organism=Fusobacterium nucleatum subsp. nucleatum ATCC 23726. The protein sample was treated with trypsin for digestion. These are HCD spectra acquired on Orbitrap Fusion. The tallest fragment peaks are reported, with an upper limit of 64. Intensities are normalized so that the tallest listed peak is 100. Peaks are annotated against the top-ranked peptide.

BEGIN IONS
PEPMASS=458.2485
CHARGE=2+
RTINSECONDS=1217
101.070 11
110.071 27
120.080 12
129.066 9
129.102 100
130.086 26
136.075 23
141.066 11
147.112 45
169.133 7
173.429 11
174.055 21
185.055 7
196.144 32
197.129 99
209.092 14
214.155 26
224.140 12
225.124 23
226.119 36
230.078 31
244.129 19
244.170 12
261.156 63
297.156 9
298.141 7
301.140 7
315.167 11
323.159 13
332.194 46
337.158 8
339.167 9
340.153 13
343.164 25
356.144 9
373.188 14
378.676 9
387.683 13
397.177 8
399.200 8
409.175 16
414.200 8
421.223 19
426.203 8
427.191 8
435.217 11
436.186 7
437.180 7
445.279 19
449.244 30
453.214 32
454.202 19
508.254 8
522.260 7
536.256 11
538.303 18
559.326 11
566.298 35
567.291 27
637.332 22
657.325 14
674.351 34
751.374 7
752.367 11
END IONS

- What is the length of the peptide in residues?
  8 amino acid residues.

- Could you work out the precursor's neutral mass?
  914.482 Da; that is (m/z − 1.00728) times 2.

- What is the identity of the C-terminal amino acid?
  K (lysine).

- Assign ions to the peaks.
  m/z 129.102: y(1)-H2O
m/z 261.156: y(2)
m/z 332.194: y(3)
m/z 147.112: y(1)
m/z 566.298: b(5)-H2O
m/z 674.351: y(6)
m/z 453.214: b(4)-H2O
m/z 230.078: int DN
m/z 449.244: p-H2O²⁺
m/z 214.155: a(2)
m/z 130.086: y(1)-NH3
m/z 343.164: int LDN
m/z 225.124: b(2)-NH3
m/z 637.332: b(6)-H2O
m/z 445.279: y(4)
m/z 244.129: y(2)-NH3
m/z 454.202: b(4)-NH3
m/z 657.325: y(6)-NH3
m/z 340.153: b(3)-NH3
m/z 224.140: b(2)-H2O
m/z 752.367: b(7)-NH3
m/z 559.326: y(5)
m/z 315.167: y(3)-NH3
m/z 101.070: a(1)
m/z 339.167: b(3)-H2O
m/z 414.200: int DNLA
m/z 751.374: b(7)-H2O

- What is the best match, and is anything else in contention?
  QLDNLANK [0.99]

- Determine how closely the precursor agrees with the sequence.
  Computed m/z 458.2483, giving +0.3 ppm error.